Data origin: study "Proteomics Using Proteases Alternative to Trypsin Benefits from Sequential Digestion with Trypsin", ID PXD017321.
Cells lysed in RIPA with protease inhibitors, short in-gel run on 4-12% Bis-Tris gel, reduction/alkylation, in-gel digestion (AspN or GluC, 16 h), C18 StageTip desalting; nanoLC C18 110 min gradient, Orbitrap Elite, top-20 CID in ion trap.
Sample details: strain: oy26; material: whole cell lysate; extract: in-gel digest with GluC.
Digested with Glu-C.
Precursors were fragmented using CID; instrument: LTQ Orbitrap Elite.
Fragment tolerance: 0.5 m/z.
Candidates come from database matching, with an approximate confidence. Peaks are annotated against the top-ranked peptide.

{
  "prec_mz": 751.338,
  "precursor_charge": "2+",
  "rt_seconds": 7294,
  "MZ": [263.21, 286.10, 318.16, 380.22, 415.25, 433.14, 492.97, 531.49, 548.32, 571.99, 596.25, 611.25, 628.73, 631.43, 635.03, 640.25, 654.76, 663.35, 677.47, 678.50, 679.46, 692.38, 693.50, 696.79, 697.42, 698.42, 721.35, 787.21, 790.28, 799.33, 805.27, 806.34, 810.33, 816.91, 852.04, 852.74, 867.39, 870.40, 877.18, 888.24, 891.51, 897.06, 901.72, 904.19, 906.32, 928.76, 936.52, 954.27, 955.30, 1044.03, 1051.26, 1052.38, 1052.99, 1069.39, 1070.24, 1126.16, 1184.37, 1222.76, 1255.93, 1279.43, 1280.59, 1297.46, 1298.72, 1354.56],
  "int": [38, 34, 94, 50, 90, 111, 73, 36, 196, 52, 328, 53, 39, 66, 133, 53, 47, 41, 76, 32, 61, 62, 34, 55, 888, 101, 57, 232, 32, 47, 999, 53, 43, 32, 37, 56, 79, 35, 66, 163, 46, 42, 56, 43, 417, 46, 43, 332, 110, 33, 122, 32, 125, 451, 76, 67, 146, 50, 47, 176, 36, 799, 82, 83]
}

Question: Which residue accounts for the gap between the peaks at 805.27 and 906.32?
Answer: Here the gap is 101.05, a match for threonine (T) with its residue mass of 101.05.

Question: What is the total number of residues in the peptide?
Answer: Residues: 14.

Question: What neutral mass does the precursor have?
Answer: Applying (m/z − 1.00728) × 2 yields 1500.661 Da.

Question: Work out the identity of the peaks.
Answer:
318.16: y3+ +IGE
596.25: y5+ +YD
697.42: y6+ +T
810.33: y7+ +L
867.39: y8+ +G
954.27: y9+ +S
1069.39: y10+ +D
548.32: b5+
635.03: b6+ +S
805.27: b8+ +GL
906.32: b9+ +T
1184.37: b11+ +YD
1297.46: b12+ +I
787.21: b8-H2O+
888.24: b9-H2O+
1279.43: b12-H2O+
415.25: b4-H2O+ or y4-H2O+
433.14: y4+ or b4+
1354.56: y13+ or b13+
698.42: y6+ isotope
806.34: b8+ isotope
955.30: y9+ isotope
1070.24: y10+ isotope
1280.59: b12-H2O+ isotope

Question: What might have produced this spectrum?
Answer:
- FDLGDSGLTYDIGE [0.98]

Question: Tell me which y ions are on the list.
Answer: y3, y5, y6, y7, y8, y9 and y10.